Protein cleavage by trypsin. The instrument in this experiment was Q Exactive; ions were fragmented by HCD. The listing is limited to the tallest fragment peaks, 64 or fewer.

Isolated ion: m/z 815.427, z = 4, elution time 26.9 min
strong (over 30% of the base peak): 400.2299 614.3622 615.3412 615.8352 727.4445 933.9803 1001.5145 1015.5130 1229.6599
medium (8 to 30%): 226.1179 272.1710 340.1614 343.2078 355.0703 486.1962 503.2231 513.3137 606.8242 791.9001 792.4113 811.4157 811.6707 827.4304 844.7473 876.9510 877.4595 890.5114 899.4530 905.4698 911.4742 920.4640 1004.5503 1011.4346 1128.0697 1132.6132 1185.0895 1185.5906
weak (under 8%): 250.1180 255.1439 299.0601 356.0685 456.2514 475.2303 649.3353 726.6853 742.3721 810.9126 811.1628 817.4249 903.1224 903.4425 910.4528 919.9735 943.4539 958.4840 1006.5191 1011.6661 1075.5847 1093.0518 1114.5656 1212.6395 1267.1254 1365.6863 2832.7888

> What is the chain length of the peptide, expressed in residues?
30 amino acid residues.

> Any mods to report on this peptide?
No, none.

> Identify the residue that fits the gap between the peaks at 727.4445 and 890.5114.
Between the peaks lies a gap of 163.0669, matching tyrosine (Y), for which the residue mass is 163.0633.

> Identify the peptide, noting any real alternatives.
ARVENLTDRNQWVAVGGYPGANYLTLGAPR
Reliability: almost certain

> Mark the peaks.
m/z 226.12: int PGA
m/z 255.14: y2-17
m/z 272.17: y2
m/z 340.16: int PGAN
m/z 343.21: y3
m/z 400.23: y4
m/z 456.25: b4
m/z 503.22: int PGANY
m/z 513.31: y5
m/z 606.82: y12-17^2+
m/z 614.36: y6
m/z 615.34: y12^2+
m/z 649.34: b11^2+
m/z 727.44: y7
m/z 742.37: b12^2+
m/z 791.90: b13^2+
m/z 810.91: precursor-18^4+
m/z 811.16: precursor-17^4+
m/z 811.42: precursor-17^4+ M+1
m/z 811.67: precursor-17^4+ M+2
m/z 827.43: b14^2+
m/z 844.75: b23^3+
m/z 876.95: b15^2+
m/z 877.46: b15^2+ M+1
m/z 890.51: y8
m/z 899.45: b8
m/z 905.47: b16^2+
m/z 933.98: b17^2+
m/z 1004.55: y9
m/z 1006.52: b18-18^2+
m/z 1015.51: b18^2+
m/z 1075.58: y10
m/z 1128.07: b21^2+
m/z 1132.61: y11
m/z 1185.09: b22^2+
m/z 1185.59: b22^2+ M+1
m/z 1212.64: y12-17
m/z 1229.66: y12

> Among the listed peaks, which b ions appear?
b4, b8, b11, b12, b13, b14, b15, b16, b17, b18, b21, b22 and b23.

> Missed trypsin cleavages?
The number of missed sites is 2: after R2 and R9.

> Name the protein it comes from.
TonB-dependent receptor (CCNA_03023, A0A0H3CAJ6), residues 682 to 711.

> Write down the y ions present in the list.
y2, y3, y4, y5, y6, y7, y8, y9, y10, y11 and y12.